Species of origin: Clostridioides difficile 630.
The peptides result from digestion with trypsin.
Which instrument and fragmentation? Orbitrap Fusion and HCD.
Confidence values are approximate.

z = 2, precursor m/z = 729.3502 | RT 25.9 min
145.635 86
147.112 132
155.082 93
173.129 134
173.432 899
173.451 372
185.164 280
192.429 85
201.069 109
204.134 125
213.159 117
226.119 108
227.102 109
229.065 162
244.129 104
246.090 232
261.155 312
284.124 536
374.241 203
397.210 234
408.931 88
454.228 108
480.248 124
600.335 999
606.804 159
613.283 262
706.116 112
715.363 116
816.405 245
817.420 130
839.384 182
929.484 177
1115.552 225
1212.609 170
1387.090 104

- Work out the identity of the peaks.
  147.112 (y1), 155.082 (int PG), 227.102 (int PE), 229.065 (b2-NH3), 244.129 (y2-NH3), 246.090 (b2), 261.155 (y2), 284.124 (int PGE), 374.241 (y3), 397.210 (int PGEL), 454.228 (int PEIN), 600.335 (y5), 606.804 (y11 2+), 613.283 (int PGELTD), 715.363 (y6), 816.405 (y7), 929.484 (y8), 1115.552 (y10), 1212.609 (y11)

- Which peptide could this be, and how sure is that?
  MNPGELTDPEINK (firm)

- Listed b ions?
  b2.

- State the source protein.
  D-2-hydroxyacid dehydrogenase (NAD(+)) (ldhA, Q5U922), residues 274 to 286 (other genes whose proteins hold it: 1).

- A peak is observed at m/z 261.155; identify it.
  Identity of m/z 261.155: y2 - the last 2 residues (NK), charge 1+.

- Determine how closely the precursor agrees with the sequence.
  The deviation from the calculated m/z of 729.3507 is -0.6 ppm.